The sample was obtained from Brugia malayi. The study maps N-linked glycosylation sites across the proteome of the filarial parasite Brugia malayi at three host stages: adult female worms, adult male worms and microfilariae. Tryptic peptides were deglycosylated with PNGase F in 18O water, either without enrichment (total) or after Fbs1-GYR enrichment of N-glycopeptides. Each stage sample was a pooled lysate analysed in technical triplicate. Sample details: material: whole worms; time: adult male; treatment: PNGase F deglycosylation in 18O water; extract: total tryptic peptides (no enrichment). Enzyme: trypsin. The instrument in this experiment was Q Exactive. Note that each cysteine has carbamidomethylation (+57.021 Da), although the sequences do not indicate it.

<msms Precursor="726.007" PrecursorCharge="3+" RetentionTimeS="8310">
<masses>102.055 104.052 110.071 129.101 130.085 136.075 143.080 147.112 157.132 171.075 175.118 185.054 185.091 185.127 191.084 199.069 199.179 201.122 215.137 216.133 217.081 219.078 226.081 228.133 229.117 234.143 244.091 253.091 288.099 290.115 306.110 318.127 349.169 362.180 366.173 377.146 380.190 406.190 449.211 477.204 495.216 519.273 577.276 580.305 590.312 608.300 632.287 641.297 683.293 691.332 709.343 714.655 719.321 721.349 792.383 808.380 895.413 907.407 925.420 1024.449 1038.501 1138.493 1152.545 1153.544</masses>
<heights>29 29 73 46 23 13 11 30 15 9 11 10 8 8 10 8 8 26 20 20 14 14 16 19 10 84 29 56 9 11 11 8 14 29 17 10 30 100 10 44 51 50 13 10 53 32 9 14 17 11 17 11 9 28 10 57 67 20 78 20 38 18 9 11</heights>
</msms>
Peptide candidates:
1. EIHDITTDLNESSMAIGDSK [99%]
Mods: none
Chemical formula: C89H146N24O37S
Theoretical neutral mass: 2175.0001 Da
Bonds covered: 16 of 19
Measured neutral mass: 2174.999 Da
Residues whose order the peaks leave open: E1-H3, T7-D8
Assigned peaks:
147.112: y1
234.143: y2
349.169: y3
406.190: y4
519.273: y5
590.312: y6
721.349: y7
808.380: y8
895.413: y9
1024.449: y10
1138.493: y11
380.190: b3
495.216: b4
608.300: b5
709.343: b6
925.420: b8
1038.501: b9
1152.545: b10
641.297: b11²⁺
129.101: y1-H2O
130.085: y1-NH3
216.133: y2-H2O
362.180: b3-H2O
477.204: b4-H2O
691.332: b6-H2O
792.383: b7-H2O
907.407: b8-H2O
632.287: b11-H2O²⁺
719.321: b13-H2O²⁺
102.055: a1
215.137: a2
580.305: a5
157.132: int AI-CO
185.127: int AI
191.084: int SM-CO
199.069: int TD-H2O
201.122: int DI-CO
217.081: int TD
219.078: int SM
226.081: int NE-H2O
228.133: int LN
229.117: int DI
244.091: int NE
253.091: int HD
288.099: int SSM-H2O
290.115: int SMA
306.110: int SSM
318.127: int TTD
366.173: int IHD
377.146: int SSMA
104.052: M immonium
110.071: H immonium
1153.544: b10 isotope